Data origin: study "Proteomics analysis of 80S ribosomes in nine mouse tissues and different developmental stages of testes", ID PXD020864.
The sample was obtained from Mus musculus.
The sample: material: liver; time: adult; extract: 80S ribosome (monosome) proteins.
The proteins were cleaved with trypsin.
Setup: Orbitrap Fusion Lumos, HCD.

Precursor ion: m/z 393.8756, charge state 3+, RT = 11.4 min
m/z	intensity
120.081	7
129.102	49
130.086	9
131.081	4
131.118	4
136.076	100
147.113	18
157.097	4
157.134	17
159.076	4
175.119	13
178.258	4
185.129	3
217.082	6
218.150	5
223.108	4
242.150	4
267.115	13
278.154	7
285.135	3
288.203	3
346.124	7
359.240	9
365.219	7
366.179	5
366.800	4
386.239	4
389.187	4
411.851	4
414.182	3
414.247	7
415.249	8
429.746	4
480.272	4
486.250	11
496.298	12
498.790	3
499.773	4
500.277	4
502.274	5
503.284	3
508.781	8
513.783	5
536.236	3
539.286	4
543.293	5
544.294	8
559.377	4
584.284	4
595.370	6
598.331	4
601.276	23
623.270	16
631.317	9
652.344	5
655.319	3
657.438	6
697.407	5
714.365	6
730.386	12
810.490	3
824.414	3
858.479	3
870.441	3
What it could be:
#1 YGTKVEHFAK (99%)
PTMs: none | Molecular formula: C55H82N14O15 | Monoisotopic mass: 1178.6084 Da | Error: -2.9 ppm | Cleavages seen: 9 of 9 | From protein: Sterol carrier protein 2 (Scp2, P32020) | Protein positions: 174-183 | Protein's organism: Mus musculus | Residues the ladder does not order: none
Peak annotations: 120.081 [imm(F)], 129.102 [y_1-H2O], 130.086 [y_1-NH3], 136.076 [imm(Y)], 147.113 [y_1], 218.150 [y_2], 365.219 [y_3], 366.179 [internal VEH], 386.239 [internal GTKV], 429.746 [y_7^2], 480.272 [y_8^2], 499.773 [y_9-H2O^2], 500.277 [y_9-H2O^2 13C], 502.274 [y_4], 508.781 [y_9^2], 631.317 [y_5], 730.386 [y_6], 858.479 [y_7]